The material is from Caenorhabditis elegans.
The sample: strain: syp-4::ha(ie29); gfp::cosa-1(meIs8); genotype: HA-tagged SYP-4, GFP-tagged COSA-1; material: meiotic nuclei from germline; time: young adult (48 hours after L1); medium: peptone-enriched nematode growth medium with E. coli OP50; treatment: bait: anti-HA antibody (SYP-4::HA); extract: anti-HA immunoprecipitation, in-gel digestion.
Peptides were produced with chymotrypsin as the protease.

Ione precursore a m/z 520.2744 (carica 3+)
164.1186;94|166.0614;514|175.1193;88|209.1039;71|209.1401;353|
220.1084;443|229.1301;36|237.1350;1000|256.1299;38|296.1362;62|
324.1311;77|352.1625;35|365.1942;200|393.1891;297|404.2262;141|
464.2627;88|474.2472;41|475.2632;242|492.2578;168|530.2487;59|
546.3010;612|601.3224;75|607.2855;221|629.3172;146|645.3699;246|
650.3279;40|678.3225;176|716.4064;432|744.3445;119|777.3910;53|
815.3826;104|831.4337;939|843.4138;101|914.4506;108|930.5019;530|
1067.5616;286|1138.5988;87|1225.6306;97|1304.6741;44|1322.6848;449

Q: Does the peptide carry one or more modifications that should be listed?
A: Negative.

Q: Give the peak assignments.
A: 175.12 y1; 209.10 internal AH; 209.14 a2; 229.13 y2-NH3; 237.14 b2; 256.13 internal PSA; 296.14 internal SAH; 352.16 internal HVD; 393.19 internal HPSA; 404.23 y4; 464.26 a5; 474.25 b5-H2O; 475.26 y5; 492.26 b5; 546.30 y6; 601.32 a6; 607.29 internal PSAHVD; 629.32 b6; 645.37 y7; 716.41 y8; 831.43 y9; 843.41 b8; 914.45 b9; 930.50 y10; 1067.56 y11; 1138.60 y12; 1225.63 y13; 1304.67 y14-H2O; 1322.68 y14

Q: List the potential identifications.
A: VHPSAHVDAVAAGTAR
Certainty: 99%

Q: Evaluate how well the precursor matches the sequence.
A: We calculate m/z 520.2743, so the error is +0.1 ppm.